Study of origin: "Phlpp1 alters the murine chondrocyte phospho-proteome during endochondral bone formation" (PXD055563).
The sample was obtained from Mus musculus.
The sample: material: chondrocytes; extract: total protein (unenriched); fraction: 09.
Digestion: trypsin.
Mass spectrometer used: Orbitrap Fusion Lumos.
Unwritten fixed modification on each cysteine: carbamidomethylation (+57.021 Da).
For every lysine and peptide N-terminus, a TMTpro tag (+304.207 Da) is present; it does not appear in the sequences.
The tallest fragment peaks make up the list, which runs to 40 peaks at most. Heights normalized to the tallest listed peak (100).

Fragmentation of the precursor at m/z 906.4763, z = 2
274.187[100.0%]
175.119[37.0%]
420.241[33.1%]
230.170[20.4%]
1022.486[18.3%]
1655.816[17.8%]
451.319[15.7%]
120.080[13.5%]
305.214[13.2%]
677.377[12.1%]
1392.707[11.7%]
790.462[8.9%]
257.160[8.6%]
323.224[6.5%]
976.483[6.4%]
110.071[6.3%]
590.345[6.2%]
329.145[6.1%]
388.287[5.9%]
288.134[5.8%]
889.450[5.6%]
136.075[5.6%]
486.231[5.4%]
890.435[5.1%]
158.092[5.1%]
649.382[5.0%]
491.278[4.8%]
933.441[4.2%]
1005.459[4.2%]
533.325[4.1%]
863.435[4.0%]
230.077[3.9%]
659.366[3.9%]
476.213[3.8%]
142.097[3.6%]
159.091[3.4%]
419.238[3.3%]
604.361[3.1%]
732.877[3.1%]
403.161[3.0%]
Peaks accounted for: y1 +R 175.119, y2 +V 274.187, y9 1022.486, y13 1392.707, b1 +D 420.241, b2 +L 533.325, b3 +G 590.345, b4 +S 677.377, b5 +L 790.462, y1-NH3 158.092, y2-NH3 257.160, y4-NH3 486.231, y8-H2O 889.450, y8-NH3 890.435, y9-NH3 1005.459, b4-H2O 659.366, a4 649.382, internal ND 230.077, internal VND 329.145, internal FVND 476.213, imm. F 120.080, cleaved tag 305.214
Rank 1: DLGSLN(deam)GTFVNDVR
Est. probability: 0.90
Modified residues: deamidation on N6 | Molecular formula: C72[13C]7H127N19[15N]2O27 | Calculated monoisotopic mass: 1810.9386 Da | Precursor error: -0.3 ppm | Share of listed intensity explained: 72% | Bonds covered: 7 of 13 | Neutral mass: 1810.938 Da